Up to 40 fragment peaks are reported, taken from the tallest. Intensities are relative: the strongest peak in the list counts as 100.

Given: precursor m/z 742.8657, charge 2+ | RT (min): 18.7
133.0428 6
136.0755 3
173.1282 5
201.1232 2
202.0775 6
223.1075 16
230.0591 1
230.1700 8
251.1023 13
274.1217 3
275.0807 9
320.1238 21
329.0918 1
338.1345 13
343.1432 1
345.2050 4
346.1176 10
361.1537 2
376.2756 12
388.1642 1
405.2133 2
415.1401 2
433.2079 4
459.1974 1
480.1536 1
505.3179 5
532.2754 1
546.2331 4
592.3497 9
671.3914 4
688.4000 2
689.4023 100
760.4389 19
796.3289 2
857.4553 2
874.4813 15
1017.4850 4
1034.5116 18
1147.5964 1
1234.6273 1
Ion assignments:
  376.28 y1
  505.32 y2
  592.35 y3
  689.40 y4
  760.44 y5
  874.48 y6
  1034.51 y7
  1147.60 y8
  1234.63 y9
  251.10 b2
  338.13 b3
  796.33 b7
  671.39 y4-H2O
  857.46 y6-NH3
  1017.49 y7-NH3
  320.12 b3-H2O
  433.21 b4-H2O
  223.11 a2
  173.13 int. SI-CO
  201.12 int. SI
  274.12 int. IC(+57.02)
  275.08 int. C(+57.02)N
  343.14 int. SIC(+57.02)-H2O
  346.12 int. C(+57.02)NA
  361.15 int. SIC(+57.02)
  388.16 int. IC(+57.02)N
  133.04 imm C(cam)
  136.08 imm Y
  230.17 cleaved tag
Rank 1: SYSIC(+57.02)NAPSEK(+229.16) (prob. 99%)
Elemental formula: C60[13C]4H102N15[15N]O22S
Precursor error: -0.8 ppm
Cleavages seen: 9 of 10
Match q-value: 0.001

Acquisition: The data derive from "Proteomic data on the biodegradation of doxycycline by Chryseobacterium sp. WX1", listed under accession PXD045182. Sampled organism(s): Chryseobacterium sp. P567. Sample details: strain: WX1; material: cells; time: 24 h; medium: doxycycline degradation medium. The proteins were cleaved with trypsin. Instrument and fragmentation method: Orbitrap Exploris 480, HCD.